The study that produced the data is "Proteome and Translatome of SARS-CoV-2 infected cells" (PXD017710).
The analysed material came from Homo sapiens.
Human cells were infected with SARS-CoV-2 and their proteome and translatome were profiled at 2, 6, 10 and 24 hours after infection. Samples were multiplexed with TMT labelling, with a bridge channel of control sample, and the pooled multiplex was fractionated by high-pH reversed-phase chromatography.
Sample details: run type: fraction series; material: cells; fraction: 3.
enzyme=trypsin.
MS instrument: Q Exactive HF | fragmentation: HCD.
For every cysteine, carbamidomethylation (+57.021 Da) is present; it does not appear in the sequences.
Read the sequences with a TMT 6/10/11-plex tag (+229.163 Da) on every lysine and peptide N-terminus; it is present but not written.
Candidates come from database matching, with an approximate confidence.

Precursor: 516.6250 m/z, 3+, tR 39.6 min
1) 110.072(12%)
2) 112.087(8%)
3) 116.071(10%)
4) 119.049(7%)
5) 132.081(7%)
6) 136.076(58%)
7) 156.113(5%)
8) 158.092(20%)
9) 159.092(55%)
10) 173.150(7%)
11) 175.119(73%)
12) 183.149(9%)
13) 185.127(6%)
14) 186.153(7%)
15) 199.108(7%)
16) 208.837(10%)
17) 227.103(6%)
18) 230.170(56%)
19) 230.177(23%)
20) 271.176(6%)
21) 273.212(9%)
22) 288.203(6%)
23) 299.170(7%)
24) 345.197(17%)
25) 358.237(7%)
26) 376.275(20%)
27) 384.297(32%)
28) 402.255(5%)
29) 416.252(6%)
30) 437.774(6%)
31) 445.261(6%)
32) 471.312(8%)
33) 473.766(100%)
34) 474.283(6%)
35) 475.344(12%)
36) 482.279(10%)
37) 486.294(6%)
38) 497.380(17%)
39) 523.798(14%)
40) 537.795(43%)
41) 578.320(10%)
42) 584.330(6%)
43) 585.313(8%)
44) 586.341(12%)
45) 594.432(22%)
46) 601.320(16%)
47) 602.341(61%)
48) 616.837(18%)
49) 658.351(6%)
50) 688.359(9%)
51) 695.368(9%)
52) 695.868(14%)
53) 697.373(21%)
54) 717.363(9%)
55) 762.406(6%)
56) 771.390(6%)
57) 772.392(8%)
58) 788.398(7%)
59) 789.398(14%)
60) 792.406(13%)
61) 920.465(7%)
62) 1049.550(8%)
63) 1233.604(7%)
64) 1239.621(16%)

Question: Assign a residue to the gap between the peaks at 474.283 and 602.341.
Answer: The gap equals 128.058 and corresponds to glutamine (Q), which has a residue mass of 128.059.

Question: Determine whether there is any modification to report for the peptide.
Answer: None.

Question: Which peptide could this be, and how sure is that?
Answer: DKEDQWIR, probability 0.99

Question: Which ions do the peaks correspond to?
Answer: 175.119 (y1); 288.203 (y2); 474.283 (y3); 602.341 (y4); 717.363 (y5); 345.197 (b1); 416.252 (b3++); 473.766 (b4++); 537.795 (b5++); 158.092 (y1-NH3); 271.176 (y2-NH3); 584.330 (y4-H2O); 585.313 (y4-NH3); 112.087 (imm(R-NH3)); 159.092 (imm(W)); 230.170 (intact tag)

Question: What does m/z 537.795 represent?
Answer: The identity of the m/z 537.795 peak is b5++: the first 5 residues (DKEDQ), charge 2+.

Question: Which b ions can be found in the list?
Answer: b1, b3, b4 and b5.

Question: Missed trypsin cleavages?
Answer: missed=1; after K2.

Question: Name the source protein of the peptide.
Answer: Acireductone dioxygenase (ADI1, Q9BV57), residues 109 to 116.